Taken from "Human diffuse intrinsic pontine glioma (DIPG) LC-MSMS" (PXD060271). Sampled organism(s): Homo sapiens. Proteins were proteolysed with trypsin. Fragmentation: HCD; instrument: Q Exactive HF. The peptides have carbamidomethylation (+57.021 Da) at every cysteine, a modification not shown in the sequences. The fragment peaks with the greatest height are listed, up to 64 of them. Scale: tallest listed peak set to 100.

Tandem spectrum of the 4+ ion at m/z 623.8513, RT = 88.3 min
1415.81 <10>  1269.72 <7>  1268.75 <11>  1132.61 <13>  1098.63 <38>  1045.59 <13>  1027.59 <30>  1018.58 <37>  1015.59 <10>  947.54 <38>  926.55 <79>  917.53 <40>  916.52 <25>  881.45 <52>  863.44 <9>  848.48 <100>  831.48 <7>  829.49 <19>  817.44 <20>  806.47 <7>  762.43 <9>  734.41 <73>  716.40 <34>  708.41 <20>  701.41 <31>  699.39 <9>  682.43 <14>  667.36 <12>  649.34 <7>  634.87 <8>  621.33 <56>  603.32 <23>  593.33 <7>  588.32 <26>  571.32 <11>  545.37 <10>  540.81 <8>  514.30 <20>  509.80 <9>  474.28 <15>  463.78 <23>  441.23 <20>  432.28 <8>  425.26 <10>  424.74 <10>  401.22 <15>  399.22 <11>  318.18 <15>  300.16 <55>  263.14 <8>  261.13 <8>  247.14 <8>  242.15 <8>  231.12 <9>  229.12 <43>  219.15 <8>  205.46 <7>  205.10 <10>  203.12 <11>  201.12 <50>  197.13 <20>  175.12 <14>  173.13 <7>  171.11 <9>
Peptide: KYETVIM[+15.9949]PVFGIATPFHIATIK - 99%
Formula: C119H186N26O30S
Monoisotopic mass: 2491.3549 Da
Intensity explained: 57%
Bonds covered: 12 of 21
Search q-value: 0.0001
Protein match: FACT complex subunit SPT16 (SUPT16H, Q9Y5B9)
Residues: 534-555
Organism: Homo sapiens
Stretches of unproven order: K1-V5, P8-V9, G11-I12, A19-K22
Annotated peaks: 171.11 -> GI internal, 173.13 -> TV-28 internal, 197.13 -> PV internal, 201.12 -> TV internal, 205.10 -> FG internal, 219.15 -> VF-28 internal, 242.15 -> GIA internal, 247.14 -> VF internal, 261.13 -> IM[+15.9949] internal, 318.18 -> FGI internal, 401.22 -> PVFG internal, 432.28 -> y4, 441.23 -> b7^2+, 463.78 -> y8^2+, 514.30 -> y9^2+, 540.81 -> y10-18^2+, 545.37 -> y5, 593.33 -> a5, 603.32 -> b5-18, 621.33 -> b5, 634.87 -> y12^2+, 667.36 -> PFHIAT internal, 682.43 -> y6, 699.39 -> y13-18^2+, 708.41 -> y13^2+, 716.40 -> b6-18, 734.41 -> b6, 806.47 -> y15^2+, 817.44 -> b7-64, 829.49 -> y7, 863.44 -> b7-18, 881.45 -> b7, 926.55 -> y8, 1027.59 -> y9, 1098.63 -> y10, 1268.75 -> y12, 1415.81 -> y13